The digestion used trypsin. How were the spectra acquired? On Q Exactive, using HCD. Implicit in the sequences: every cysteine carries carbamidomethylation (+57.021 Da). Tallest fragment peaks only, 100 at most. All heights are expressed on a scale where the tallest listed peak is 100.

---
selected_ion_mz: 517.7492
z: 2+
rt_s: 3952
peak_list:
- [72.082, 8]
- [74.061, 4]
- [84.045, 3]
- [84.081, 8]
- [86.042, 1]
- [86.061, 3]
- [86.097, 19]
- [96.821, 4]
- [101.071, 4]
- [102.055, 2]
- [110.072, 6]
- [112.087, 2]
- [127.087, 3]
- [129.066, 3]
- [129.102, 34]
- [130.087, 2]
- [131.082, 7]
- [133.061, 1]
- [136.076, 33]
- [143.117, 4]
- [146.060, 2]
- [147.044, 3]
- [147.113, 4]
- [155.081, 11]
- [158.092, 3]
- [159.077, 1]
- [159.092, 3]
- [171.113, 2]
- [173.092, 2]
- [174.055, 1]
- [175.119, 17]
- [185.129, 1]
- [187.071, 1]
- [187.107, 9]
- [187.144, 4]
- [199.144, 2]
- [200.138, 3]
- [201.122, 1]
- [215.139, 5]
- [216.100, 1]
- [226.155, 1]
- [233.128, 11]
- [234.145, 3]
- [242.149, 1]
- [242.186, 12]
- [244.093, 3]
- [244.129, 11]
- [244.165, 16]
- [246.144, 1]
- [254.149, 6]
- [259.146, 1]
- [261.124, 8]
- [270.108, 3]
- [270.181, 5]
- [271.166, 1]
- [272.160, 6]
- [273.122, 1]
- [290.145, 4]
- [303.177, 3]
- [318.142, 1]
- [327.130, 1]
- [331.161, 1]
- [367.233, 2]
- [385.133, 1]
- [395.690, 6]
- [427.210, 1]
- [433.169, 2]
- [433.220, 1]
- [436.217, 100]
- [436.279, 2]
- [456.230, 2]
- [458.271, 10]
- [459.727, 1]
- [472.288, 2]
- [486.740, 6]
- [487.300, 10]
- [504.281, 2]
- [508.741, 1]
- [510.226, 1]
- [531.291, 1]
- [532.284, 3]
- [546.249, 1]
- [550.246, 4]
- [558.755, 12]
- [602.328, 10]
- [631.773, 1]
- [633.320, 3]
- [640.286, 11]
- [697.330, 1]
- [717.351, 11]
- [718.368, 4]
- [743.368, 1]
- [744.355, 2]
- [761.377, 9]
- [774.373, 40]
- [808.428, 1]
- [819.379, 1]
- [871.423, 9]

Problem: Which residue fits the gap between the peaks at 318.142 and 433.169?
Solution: The gap amounts to 115.027; the matching residue is asparagine (N) with deamidation at residue mass 115.027.

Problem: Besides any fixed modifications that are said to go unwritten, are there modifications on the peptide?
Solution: Yes. Modification(s): deamidation on N4.

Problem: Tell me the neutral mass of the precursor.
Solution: Neutral mass = 2 × (m/z − 1.00728) = 1033.484 Da.

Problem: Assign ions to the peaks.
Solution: imm Q-NH3 84.05 | imm L/I 86.10 | imm Q 101.07 | imm R-NH3 112.09 | internal PG-CO 127.09 | imm Y 136.08 | internal PG 155.08 | y1-NH3 158.09 | internal DA-CO 159.08 | y1 175.12 | internal AI 185.13 | internal DA 187.07 | a2 233.13 | internal IQ 242.15 | b2 261.12 | internal PGN(+0.98) 270.11 | a3 290.15 | y2 303.18 | b3 318.14 | internal PGN(+0.98)D 385.13 | y8-H2O^2 427.21 | b4 433.17 | y8^2 436.22 | y4 487.30 | precursor-H2O^2 508.74 | y5 602.33 | y6 717.35 | y7 774.37 | y8 871.42

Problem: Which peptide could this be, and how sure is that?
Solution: YPGN(+0.98)DAIQR
ID confidence: 99%
Other possibilities: n/a

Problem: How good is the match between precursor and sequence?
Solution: Calculated m/z: 517.7487; error: +0.9 ppm.

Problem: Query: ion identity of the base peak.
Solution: m/z 436.217: y8^2, the last 8 residues (PGNDAIQR), charge 2+.

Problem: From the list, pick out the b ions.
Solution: b2, b3 and b4.